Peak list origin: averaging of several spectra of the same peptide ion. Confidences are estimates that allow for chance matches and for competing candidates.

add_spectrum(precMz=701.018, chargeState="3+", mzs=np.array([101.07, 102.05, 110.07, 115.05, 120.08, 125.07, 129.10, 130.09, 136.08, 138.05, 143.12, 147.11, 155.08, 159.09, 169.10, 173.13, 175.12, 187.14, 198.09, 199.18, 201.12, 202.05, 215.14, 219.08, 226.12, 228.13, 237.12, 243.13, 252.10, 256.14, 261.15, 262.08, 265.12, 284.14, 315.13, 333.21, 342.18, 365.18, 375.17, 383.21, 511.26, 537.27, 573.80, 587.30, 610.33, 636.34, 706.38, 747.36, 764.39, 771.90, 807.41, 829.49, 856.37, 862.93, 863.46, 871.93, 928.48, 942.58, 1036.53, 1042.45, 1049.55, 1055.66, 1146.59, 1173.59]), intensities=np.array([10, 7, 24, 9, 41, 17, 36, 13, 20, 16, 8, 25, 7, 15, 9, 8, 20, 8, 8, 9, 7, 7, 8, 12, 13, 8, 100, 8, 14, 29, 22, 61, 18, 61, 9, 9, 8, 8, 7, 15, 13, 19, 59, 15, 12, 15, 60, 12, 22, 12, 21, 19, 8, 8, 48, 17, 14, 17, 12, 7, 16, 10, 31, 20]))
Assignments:
| m/z | ion |
|---|---|
| 147.11 | y1 |
| 333.21 | y3 |
| 1036.53 | y9 |
| 1173.59 | y10 |
| 587.30 | y10++ |
| 771.90 | y15++ |
| 807.41 | y16++ |
| 871.93 | y17++ |
| 129.10 | y1-H2O |
| 130.09 | y1-NH3 |
| 862.93 | y17-H2O++ |
| 101.07 | imm Q |
| 102.05 | imm E |
| 110.07 | imm H |
| 120.08 | imm F |
Putative peptide: AM(+43.01)IEAGAAAVHFEDQLASVK (fairly high)
Molecular formula: C91H145N25O30S; Backbone bonds with an ion: 7 of 19; Order not fixed by the main ion series: A1-I3, G6-V10, F12-A17, S18-V19

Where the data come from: organism=Escherichia coli. How were the ions fragmented? By HCD.